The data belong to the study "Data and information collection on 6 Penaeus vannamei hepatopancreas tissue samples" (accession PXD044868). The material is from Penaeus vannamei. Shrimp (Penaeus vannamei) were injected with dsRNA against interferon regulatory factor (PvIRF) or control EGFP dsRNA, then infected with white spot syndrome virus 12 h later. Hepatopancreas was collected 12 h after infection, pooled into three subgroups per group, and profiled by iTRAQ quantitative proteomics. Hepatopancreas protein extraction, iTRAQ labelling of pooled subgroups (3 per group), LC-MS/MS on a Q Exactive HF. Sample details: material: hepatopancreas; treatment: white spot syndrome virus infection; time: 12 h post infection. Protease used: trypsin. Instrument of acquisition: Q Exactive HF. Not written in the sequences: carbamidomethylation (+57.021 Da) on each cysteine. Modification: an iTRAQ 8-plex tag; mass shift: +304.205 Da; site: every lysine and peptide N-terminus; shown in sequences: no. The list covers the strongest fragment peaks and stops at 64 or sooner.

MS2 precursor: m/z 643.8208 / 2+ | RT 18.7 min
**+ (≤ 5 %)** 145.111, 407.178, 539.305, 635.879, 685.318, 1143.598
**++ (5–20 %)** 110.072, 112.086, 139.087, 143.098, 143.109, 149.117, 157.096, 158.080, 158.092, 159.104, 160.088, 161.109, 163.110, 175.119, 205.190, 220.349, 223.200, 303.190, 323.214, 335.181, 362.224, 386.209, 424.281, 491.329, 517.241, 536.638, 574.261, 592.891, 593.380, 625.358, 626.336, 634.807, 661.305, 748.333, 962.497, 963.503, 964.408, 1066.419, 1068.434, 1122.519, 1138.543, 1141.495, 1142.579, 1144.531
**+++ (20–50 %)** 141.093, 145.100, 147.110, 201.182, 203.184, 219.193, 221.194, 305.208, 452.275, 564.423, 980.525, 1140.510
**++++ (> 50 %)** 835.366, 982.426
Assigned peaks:
| m/z | ion |
|---|---|
| 835.366 | y11+ |
| 452.275 | b1+ |
| 305.208 | intact tag |
| 748.333 | y10+ |
| 175.119 | y1+ |
| 424.281 | a1+ |
| 574.261 | y8+ |
| 112.086 | R-NH3 immonium |
| 626.336 | b3+ |
| 517.241 | y7+ |
| 634.807 | precursor-H2O++ |
| 158.092 | y1-NH3+ |
| 539.305 | b2+ |
Likeliest peptide: FSSSGGGGGGGR
Confidence in the match: 99%
Modified residues: only the fixed ones
Monoisotopic mass: 1285.6318 Da
Error: -3.7 ppm
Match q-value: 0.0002
Source protein: Keratin, type I cytoskeletal 9 (KRT9, P35527)
Residues: 35-46
Taxon: Homo sapiens
Observed mass: 1285.627 Da
Order not fixed by the main ion series: none